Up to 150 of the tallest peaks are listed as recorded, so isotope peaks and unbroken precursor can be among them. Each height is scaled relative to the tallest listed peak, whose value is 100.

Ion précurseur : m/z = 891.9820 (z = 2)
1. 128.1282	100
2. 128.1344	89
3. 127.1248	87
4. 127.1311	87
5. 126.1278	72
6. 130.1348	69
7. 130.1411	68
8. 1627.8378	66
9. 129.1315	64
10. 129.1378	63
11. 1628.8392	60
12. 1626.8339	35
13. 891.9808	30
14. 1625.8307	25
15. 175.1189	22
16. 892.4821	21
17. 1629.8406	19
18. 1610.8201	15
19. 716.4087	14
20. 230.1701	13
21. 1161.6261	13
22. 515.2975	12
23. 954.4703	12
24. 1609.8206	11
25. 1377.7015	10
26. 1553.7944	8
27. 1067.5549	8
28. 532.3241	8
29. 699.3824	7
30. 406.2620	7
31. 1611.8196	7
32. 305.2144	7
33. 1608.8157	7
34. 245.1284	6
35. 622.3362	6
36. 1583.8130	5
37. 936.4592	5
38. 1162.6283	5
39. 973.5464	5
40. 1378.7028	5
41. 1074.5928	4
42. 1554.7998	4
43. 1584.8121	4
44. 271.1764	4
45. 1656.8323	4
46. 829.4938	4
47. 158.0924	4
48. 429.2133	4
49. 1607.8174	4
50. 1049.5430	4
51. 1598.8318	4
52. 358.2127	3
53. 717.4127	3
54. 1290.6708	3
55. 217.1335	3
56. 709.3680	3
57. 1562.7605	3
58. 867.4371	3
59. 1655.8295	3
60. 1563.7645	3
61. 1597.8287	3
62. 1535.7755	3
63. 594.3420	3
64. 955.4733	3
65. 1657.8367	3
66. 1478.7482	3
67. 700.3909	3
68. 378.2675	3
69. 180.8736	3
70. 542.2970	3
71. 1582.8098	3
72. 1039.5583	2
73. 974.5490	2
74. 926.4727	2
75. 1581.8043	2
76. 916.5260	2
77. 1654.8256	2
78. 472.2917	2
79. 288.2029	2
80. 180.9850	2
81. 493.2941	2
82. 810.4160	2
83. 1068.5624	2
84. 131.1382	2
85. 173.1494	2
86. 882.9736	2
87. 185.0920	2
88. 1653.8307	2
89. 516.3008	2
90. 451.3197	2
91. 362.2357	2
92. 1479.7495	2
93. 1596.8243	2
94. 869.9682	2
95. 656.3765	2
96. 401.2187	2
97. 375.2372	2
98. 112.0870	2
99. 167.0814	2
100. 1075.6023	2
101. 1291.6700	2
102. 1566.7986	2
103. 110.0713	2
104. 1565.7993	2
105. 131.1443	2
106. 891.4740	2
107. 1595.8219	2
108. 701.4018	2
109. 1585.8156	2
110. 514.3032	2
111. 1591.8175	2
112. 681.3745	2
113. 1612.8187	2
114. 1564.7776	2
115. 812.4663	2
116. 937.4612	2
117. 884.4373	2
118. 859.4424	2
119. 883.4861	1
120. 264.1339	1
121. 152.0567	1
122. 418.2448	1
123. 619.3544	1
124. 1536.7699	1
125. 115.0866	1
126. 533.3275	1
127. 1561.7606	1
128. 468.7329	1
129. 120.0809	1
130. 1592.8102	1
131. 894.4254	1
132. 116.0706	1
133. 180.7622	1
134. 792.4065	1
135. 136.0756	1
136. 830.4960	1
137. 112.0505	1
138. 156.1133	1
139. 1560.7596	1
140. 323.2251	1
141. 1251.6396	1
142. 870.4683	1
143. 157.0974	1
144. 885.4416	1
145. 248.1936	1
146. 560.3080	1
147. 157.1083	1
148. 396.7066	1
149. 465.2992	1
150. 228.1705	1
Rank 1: [+304.2071]-TSESTGSLPSPFLR [99%]
Modified residues: a TMTpro tag on the N-terminus; Molecular formula: C72[13C]7H128N18[15N]2O26; Monoisotopic mass: 1781.9484 Da; Precursor mass error: +0.6 ppm; Backbone bonds with an ion: 12 of 13; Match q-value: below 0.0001; Organism: Homo sapiens; Measured neutral mass: 1781.949 Da
Matched peaks: 112.09 R-NH3 immonium, 120.08 F immonium, 126.13 tag reporter, 127.12 tag reporter, 127.13 tag reporter, 128.13 tag reporter, 128.13 tag reporter, 129.13 tag reporter, 129.14 tag reporter, 130.13 tag reporter, 130.14 tag reporter, 131.14 tag reporter, 131.14 tag reporter, 157.11 y1-H2O, 158.09 y1-NH3, 175.12 y1, 271.18 y2-NH3, 288.20 y2, 305.21 cleaved tag, 358.21 internal-PFL, 378.27 a1, 406.26 b1, 418.24 y3-NH3, 429.21 internal-PSPF, 465.30 a2, 493.29 b2, 515.30 y4-NH3, 516.30 y4-NH3 iso1, 532.32 y4, 533.33 y4 iso1, 542.30 internal-PSPFL, 594.34 a3, 619.35 y5, 622.34 b3, 681.37 a4, 699.38 y6-NH3, 700.39 y6-NH3 iso1, 709.37 b4, 716.41 y6, 717.41 y6 iso1, 792.41 b5-H2O, 810.42 b5, 812.47 y7-NH3, 829.49 y7, 830.50 y7 iso1, 867.44 b6, 882.97 precursor-H2O++, 891.98 precursor++, 892.48 precursor++ iso1, 916.53 y8, 926.47 a7, 936.46 b7-H2O, 937.46 b7-H2O iso1, 954.47 b7, 955.47 b7 iso1, 973.55 y9, 974.55 y9 iso1, 1039.56 a8, 1049.54 b8-H2O, 1067.55 b8, 1068.56 b8 iso1, 1074.59 y10, 1075.60 y10 iso1, 1161.63 y11, 1162.63 y11 iso1, 1251.64 b10, 1290.67 y12, 1291.67 y12 iso1, 1377.70 y13, 1378.70 y13 iso1

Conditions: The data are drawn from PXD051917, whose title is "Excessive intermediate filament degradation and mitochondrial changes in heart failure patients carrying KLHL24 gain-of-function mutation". The sample was taken from Homo sapiens. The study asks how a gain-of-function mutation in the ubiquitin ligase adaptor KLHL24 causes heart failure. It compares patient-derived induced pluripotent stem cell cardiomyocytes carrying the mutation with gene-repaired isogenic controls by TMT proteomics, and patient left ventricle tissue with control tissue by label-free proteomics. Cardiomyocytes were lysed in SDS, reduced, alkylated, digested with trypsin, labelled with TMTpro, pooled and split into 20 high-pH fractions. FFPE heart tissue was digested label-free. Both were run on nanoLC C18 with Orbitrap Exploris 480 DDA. Cleaved with trypsin. Spectra were recorded on Orbitrap Exploris 480 using HCD fragmentation.